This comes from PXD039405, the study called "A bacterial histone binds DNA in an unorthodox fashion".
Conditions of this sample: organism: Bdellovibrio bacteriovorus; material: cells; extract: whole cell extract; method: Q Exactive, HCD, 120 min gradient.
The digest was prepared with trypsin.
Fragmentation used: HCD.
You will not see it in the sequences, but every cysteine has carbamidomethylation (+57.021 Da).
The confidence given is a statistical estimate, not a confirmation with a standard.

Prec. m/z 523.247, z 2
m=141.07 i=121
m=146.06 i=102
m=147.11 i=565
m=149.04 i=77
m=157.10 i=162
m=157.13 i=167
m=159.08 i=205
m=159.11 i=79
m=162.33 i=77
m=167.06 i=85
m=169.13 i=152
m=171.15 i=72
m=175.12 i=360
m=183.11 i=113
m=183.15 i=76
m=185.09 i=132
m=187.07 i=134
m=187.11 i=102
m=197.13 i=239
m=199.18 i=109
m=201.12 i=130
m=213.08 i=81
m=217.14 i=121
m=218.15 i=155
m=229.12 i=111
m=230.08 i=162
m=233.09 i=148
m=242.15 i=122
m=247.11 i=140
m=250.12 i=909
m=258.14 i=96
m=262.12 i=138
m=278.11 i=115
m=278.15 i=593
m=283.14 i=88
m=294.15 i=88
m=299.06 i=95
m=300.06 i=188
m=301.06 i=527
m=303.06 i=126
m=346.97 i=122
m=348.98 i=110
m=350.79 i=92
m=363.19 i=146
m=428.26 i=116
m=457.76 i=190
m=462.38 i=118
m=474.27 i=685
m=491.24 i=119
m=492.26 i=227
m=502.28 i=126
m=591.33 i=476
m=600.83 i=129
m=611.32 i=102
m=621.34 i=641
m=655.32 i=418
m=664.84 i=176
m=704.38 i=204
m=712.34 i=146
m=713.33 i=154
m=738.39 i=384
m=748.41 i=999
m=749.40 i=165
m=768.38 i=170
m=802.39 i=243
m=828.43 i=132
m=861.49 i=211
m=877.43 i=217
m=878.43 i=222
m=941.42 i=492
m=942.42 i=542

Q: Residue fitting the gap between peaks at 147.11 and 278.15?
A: Here the gap is 131.04, a match for methionine (M) with its residue mass of 131.04.

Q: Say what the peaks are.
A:
a2: 250.12
y4: 474.27
y5: 621.34
y2: 278.15
y1: 147.11
y6-CH4SO: 704.38
b2: 278.11

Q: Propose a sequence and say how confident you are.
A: NYM[+15.9949]FPVMK, confident, 99%

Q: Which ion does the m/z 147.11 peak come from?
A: m/z 147.11, ion y1, the last residue (K), charge 1+.